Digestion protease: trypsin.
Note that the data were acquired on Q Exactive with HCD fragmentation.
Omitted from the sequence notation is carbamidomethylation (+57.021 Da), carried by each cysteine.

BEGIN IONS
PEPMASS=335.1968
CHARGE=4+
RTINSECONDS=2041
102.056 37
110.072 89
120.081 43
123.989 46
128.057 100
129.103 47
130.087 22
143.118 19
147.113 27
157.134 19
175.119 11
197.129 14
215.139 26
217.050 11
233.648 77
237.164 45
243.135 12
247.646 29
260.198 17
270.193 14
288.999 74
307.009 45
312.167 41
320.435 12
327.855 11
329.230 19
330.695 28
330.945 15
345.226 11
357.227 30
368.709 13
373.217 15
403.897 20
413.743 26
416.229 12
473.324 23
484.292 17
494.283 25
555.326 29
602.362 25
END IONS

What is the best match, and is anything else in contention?
RLSHELELRGK - near certain

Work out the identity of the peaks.
147.113  y1
473.324  y4
237.164  y4^2
602.362  y5
327.855  y8^3
270.193  b2
357.227  b3
494.283  b4
247.646  b4^2
312.167  b5^2
368.709  b6^2
129.103  y1-18
130.087  y1-17
413.743  y7-18^2
329.230  a3
330.695  p-18^4
330.945  p-17^4
215.139  internal EL-28
243.135  internal EL
102.056  imm(E)
110.072  imm(H)

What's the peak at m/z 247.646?
That's b4^2 at m/z 247.646, in other words the first 4 residues (RLSH), charge 2+.

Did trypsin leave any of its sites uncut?
No cut occurred after R1 and R9, so the count is 2.